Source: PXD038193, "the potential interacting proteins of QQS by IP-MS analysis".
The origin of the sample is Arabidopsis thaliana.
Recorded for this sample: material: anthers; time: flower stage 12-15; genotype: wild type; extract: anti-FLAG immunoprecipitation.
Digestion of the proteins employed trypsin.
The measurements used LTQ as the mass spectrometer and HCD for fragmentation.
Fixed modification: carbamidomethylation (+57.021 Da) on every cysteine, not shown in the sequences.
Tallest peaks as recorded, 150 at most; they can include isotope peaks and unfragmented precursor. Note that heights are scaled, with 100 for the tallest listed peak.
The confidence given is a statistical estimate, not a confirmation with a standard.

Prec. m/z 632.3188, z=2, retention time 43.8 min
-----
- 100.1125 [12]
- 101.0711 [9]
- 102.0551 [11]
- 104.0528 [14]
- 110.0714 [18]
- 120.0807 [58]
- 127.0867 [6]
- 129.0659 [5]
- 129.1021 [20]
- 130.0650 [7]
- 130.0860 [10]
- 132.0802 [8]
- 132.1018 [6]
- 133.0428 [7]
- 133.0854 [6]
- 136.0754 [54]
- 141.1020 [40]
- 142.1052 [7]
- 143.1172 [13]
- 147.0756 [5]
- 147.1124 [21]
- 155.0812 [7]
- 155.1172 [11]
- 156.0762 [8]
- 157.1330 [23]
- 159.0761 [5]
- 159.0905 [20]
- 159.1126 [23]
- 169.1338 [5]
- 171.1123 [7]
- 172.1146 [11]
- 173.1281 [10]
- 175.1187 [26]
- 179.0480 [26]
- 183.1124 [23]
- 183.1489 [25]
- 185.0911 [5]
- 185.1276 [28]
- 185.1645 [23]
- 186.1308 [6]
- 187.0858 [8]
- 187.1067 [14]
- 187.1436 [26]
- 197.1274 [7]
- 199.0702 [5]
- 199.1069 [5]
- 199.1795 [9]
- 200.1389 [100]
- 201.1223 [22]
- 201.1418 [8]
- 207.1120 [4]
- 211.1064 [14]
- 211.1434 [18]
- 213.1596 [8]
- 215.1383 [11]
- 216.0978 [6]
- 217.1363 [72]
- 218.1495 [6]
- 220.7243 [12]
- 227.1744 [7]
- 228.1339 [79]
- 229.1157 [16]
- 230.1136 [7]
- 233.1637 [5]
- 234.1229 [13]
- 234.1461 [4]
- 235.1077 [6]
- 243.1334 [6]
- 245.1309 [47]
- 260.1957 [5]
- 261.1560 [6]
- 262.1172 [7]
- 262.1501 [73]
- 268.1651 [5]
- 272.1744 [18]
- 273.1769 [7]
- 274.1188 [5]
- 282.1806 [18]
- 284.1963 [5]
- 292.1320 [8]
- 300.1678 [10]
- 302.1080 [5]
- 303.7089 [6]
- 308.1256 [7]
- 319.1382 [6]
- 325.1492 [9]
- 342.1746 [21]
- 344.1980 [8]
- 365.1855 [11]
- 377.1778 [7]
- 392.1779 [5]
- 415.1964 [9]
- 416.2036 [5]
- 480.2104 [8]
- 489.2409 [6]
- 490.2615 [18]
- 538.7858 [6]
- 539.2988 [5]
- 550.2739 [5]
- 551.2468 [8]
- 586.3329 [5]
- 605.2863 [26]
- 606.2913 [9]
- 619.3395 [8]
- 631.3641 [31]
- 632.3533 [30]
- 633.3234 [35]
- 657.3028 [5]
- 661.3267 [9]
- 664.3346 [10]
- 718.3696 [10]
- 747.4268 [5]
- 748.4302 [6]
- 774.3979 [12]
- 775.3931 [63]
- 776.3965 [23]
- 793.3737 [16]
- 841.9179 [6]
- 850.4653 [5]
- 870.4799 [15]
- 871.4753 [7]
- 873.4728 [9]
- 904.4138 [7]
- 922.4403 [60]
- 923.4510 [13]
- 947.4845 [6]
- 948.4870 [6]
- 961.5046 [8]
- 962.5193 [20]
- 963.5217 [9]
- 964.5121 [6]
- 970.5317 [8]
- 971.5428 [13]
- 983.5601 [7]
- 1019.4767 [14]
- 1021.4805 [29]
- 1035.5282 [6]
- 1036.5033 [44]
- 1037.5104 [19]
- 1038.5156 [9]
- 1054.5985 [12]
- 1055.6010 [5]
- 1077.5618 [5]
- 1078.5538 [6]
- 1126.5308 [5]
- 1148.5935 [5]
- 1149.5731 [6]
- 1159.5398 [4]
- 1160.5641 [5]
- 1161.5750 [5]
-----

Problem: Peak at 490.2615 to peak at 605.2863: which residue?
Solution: Difference 115.0248, in line with aspartate (D) (residue mass 115.0269).

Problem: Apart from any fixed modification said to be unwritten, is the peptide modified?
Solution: Negative.

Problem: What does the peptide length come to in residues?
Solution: Residues: 11.

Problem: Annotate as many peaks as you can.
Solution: 175.12 y1, 262.15 y2, 377.18 y3, 490.26 y4, 605.29 y5, 718.37 y6, 775.39 y7, 1036.50 y9, 228.13 b2, 342.17 b3, 489.24 b4, 1019.48 y9-NH3, 211.11 b2-NH3, 325.15 b3-NH3, 200.14 a2, 319.14 int(NFG), 120.08 imm. F, 201.14 a2 M+1, 606.29 y5 M+1, 776.40 y7 M+1, 1037.51 y9 M+1, 1038.52 y9 M+2

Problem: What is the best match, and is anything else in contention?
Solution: NLNFGIDLDSR
Confidence: near certain
Likely also present: MLVEELADMSK (2+, m/z 633.31): 147.11 y1, 234.15 y2, 245.13 b2, 344.20 b3, 365.19 y3, 480.21 y4, 551.25 y5, 664.33 y6, 793.37 y7, 1021.48 y9